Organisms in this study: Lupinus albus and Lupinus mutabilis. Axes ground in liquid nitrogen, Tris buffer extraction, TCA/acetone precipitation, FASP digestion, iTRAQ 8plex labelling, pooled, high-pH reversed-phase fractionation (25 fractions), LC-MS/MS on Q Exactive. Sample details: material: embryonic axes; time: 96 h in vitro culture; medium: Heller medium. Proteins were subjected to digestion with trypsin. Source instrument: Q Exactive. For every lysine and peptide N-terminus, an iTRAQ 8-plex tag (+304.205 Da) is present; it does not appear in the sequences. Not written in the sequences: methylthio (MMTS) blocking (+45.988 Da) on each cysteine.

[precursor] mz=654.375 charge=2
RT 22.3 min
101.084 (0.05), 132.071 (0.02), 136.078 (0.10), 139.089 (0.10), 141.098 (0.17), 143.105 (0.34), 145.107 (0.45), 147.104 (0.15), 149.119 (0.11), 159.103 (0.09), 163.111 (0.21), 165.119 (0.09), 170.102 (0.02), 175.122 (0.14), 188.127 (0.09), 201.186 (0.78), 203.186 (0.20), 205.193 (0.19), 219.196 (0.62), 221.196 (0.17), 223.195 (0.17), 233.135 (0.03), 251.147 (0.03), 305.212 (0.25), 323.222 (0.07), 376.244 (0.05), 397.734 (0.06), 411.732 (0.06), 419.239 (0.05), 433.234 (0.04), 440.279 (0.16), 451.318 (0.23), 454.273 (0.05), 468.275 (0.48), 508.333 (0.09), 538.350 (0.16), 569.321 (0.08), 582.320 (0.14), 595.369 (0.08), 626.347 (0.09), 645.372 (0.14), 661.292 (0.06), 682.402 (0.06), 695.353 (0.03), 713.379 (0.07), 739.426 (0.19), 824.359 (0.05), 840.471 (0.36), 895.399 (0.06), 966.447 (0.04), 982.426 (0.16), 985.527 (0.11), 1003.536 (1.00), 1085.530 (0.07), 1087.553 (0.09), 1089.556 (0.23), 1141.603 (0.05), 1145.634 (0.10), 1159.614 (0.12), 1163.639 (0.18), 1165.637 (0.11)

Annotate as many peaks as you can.
imm(Y) = 136.078 | tag ion = 305.212 | y6-H2O^2+ = 411.732 | a1 = 440.279 | y1 = 451.318 | b1 = 468.275 | y2 = 508.333 | b2 = 569.321 | y3 = 595.369 | b3 = 626.347 | prec-H2O^2+ = 645.372 | y4 = 682.402 | b4 = 713.379 | y5 = 739.426 | y6 = 840.471

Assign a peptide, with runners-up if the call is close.
YTGSSGK, 0.99

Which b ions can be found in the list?
b1, b2, b3 and b4.

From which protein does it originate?
2-oxoadipate dioxygenase/decarboxylase (LLUT_LOCUS16217, A0AAV1X1A9, Lupinus luteus), residues 198 to 204.

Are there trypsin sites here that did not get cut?
No missed cleavages.